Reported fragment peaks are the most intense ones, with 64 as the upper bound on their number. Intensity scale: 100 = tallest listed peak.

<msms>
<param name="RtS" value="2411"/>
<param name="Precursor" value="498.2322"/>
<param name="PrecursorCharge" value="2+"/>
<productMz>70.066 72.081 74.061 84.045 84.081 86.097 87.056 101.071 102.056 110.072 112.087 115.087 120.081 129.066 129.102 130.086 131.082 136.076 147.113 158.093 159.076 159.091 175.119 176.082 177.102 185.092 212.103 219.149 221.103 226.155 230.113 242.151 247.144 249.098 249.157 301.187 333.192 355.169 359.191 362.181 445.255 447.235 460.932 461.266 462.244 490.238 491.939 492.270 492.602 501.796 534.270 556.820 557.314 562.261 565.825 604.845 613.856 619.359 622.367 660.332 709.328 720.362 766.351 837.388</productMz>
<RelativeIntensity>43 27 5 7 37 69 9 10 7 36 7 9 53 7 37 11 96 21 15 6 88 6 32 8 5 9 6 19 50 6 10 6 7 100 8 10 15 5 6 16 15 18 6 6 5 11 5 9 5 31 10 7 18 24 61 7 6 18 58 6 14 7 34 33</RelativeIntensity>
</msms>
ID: SAAGFDNWK (prob. 99%)
Mods: none
Chemical formula: C45H62N12O14
Calculated monoisotopic mass: 994.4508 Da
Precursor error: -1.0 ppm
Explained intensity: 38%
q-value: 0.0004
Precursor neutral mass: 994.450 Da
Stretches of unproven order: S1-A2
Peaks accounted for:
- y1, 147.113
- y2, 333.192
- y3, 447.235
- y4, 562.261
- y5, 709.328
- y5 2+, 355.169
- y6, 766.351
- y7, 837.388
- b2, 159.076
- b3, 230.113
- y1-H2O, 129.102
- y1-NH3, 130.086
- b3-H2O, 212.103
- a2, 131.082
- immonium K-NH3, 84.081
- immonium N, 87.056
- immonium F, 120.081
- immonium W, 159.091

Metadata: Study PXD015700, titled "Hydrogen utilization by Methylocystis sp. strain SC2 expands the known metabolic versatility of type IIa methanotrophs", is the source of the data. The origin of the sample is Methylocystis hydrogenophila. Recorded for this sample: strain: SC2; material: cells. Digestion: trypsin. Which instrument? Q Exactive.